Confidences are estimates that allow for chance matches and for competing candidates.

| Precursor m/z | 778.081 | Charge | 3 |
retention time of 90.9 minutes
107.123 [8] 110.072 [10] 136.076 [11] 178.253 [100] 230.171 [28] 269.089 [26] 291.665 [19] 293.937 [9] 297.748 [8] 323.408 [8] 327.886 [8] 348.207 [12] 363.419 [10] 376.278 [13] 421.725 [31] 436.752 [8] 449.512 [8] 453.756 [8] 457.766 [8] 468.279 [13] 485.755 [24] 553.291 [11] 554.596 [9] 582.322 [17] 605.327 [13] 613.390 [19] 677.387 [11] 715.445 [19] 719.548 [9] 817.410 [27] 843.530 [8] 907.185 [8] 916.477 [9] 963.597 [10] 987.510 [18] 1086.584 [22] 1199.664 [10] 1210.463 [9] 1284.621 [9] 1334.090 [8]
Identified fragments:
605.327  y5
817.410  y7
916.477  y8
987.510  y9
1086.584  y10
1199.664  y11
468.279  b2
582.322  b3
291.665  b3²⁺
348.207  b4²⁺
421.725  b5²⁺
485.755  b6²⁺
110.072  immonium H
136.076  immonium Y
230.171  whole tag
Proposed sequence: [TMT6plex]-THNLM[Oxidation]QYLVAVPDETISR, 0.99
Molecular formula: C99[13C]4H167N26[15N]O32S | Matched intensity: 43% | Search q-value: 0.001 | Protein: Chromosome segregation ATPase-like protein (Dhaf_2035, B8FRF7) | Position in protein: 669-686 | Species: Desulfitobacterium hafniense | Neutral mass: 2331.221 Da | Residues whose order the peaks leave open: T1-H2, P12-D13, E14-R18

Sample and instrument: organism=Desulfitobacterium hafniense DCB-2. Conditions of this sample: strain: DCB-2; material: cells; extract: OFF-Gel peptide fraction; fraction: 04. Protein digestion was performed with trypsin. Data were collected with HCD fragmentation on Orbitrap Fusion Lumos.